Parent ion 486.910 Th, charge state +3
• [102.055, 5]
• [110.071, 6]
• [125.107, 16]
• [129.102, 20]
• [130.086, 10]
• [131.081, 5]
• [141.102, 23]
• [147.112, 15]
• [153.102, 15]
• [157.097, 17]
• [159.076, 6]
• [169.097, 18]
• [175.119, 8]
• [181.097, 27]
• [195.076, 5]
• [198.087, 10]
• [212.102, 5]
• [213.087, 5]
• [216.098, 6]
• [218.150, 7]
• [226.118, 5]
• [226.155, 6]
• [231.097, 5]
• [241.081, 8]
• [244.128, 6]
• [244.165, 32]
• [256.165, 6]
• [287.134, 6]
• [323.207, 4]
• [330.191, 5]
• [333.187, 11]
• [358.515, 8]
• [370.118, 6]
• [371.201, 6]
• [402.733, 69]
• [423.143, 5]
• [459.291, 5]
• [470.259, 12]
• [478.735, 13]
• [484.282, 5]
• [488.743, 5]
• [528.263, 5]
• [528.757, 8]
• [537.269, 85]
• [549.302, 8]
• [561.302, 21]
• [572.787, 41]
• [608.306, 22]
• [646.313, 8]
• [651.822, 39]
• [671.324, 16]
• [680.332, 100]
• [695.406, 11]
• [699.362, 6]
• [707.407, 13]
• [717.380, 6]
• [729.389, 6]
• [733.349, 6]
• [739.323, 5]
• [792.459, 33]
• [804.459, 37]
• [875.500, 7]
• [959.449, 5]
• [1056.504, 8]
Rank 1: VGSAAPSRSPSETGR (highly likely, 90%)
Molecular formula: C58H99N21O23 | Protein match: Protein FAM8A1 (FAM8A1, Q9UBU6) | Position in protein: 221-235 | Organism: Homo sapiens | Measured neutral mass: 1457.708 Da
Ion assignments:
102.06,immonium E
129.10,a2
131.08,int(SA-CO)
141.10,int(AP-CO)
157.10,b2
159.08,int(SA)
169.10,int(AP)
175.12,y1
198.09,int(GSA-H2O)
213.09,int(ET-H2O)
216.10,int(GSA)
226.12,b3-H2O
231.10,int(ET)
244.13,b3
287.13,int(GSAA)
333.19,y3
488.74,y9++
528.26,y10-H2O++
528.76,y10-NH3++
537.27,y10++
572.79,y11++
608.31,y12++
646.31,y6
651.82,y13++
671.32,y14-H2O++
680.33,y14++
733.35,y7
959.45,y9-NH3
1056.50,y10-NH3

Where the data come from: Sample from Homo sapiens. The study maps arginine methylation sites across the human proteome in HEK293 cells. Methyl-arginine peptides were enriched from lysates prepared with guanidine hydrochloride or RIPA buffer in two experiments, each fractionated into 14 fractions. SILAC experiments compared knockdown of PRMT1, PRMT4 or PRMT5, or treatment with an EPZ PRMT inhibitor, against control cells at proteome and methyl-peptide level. Conditions of this sample: strain: HEK293; material: cells; extract: total proteome; method: SILAC labelling; fraction: 03. Digest: trypsin. The fragments were produced by HCD.